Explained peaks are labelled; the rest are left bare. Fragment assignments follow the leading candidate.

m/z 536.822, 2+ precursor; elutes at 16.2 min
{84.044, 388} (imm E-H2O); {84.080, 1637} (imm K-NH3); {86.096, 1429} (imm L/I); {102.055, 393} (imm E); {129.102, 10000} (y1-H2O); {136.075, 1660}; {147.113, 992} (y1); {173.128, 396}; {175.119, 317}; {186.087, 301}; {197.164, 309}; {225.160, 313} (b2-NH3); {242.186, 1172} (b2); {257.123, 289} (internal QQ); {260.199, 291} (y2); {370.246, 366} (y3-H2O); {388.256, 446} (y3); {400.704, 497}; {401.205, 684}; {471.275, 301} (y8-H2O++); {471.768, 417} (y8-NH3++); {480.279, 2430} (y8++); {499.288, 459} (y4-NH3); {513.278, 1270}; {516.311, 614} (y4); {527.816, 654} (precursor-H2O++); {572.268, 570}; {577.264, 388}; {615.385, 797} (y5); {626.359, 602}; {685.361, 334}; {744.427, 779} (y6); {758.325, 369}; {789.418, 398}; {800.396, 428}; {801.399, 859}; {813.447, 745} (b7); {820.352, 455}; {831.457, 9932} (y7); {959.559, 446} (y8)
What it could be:
- LKSEVQQLK [firm]
Theoretical neutral mass: 1071.6288 Da
Bond coverage: 8 of 8
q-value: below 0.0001
Organism: Toxoplasma gondii
Observed mass: 1071.629 Da
Residues whose order the peaks leave open: none

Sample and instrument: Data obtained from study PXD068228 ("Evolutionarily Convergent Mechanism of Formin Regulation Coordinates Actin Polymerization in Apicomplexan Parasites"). Taxon: Toxoplasma gondii ME49. Sample details: strain: ME49; extract: in-gel tryptic digest. Digestion enzyme: trypsin. The mass spectrometer used for acquisition was Orbitrap Eclipse.